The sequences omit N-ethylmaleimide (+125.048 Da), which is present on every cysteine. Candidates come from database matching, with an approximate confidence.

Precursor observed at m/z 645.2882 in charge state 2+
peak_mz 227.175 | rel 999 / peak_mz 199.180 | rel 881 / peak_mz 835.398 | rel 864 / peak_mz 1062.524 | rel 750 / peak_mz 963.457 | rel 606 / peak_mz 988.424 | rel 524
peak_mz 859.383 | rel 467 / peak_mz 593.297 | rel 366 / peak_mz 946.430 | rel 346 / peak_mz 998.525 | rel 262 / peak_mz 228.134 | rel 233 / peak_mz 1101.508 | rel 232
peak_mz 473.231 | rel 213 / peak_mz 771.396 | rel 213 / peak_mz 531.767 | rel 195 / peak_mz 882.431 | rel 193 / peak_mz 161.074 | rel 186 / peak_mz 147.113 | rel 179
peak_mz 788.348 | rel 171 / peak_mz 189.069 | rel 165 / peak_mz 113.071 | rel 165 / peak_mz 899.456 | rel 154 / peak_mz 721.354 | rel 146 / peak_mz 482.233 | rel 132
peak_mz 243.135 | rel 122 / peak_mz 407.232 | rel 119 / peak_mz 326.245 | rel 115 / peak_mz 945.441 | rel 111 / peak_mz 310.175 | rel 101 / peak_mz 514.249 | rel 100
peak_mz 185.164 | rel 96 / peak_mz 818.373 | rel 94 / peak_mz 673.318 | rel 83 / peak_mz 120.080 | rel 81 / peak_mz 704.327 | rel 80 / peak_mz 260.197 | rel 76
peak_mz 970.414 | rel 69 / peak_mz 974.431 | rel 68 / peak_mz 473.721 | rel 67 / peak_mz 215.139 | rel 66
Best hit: GMLEADEAYYK
Conf.: very strong, 99%
Other possibilities: none in contention
Molecular formula: C57H84N12O20S
Precursor error: -2.1 ppm
Backbone bonds with an ion: 7 of 10
Precursor neutral mass: 1288.562 Da
What each peak is: y1 at 147.113, y2 at 310.175, y5 at 673.318, y6 at 788.348, y7 at 859.383, y8 at 988.424, y9 at 1101.508, b2 at 189.069, y8-H2O at 970.414, a2 at 161.074

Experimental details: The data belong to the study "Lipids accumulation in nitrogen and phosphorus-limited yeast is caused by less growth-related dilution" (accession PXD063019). Species in the dataset: Yarrowia lipolytica and Rhodotorula toruloides. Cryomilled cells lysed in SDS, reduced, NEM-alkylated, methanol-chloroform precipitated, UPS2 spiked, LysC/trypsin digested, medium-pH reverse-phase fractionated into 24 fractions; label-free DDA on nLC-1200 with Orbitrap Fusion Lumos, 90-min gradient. Sample details: strain: IFO0880; material: cells; method: label-free data-dependent acquisition, Orbitrap Fusion Lumos. The digest was prepared with trypsin. The fragmentation method was HCD.